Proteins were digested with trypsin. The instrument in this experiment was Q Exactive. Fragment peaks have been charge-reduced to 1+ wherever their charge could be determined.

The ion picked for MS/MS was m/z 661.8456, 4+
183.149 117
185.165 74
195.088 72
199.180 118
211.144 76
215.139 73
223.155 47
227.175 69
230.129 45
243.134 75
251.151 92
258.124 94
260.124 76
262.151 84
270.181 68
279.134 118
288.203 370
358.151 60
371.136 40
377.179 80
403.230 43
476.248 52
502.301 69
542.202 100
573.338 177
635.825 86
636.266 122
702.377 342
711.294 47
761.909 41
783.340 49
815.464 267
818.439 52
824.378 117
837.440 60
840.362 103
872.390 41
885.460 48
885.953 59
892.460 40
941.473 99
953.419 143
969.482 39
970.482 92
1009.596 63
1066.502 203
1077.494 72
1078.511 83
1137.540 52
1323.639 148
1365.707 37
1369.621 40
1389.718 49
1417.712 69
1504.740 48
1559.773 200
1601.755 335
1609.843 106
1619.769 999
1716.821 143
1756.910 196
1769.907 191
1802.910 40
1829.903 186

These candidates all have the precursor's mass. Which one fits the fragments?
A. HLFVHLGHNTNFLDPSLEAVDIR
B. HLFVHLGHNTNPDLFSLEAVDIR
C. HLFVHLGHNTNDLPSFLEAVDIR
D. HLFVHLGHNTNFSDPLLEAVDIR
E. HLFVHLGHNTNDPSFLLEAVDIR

D

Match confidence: 99%
Fragment ions: 183.149: internal PL-CO | 195.088: internal GH | 199.180: internal LL-CO | 211.144: internal PL | 215.139: internal LE-CO | 223.155: a2+ | 227.175: internal LL | 243.134: internal LE | 251.151: b2+ | 288.203: y2+ | 403.230: y3+ | 502.301: y4+ | 573.338: y5+ | 635.825: b11++ | 702.377: y6+ | 815.464: y7+ | 1389.718: a12+ | 1417.712: b12+ | 1504.740: b13+ | 1601.755: b14-H2O+ | 1619.769: b14+ | 1716.821: b15+ | 1829.903: b16+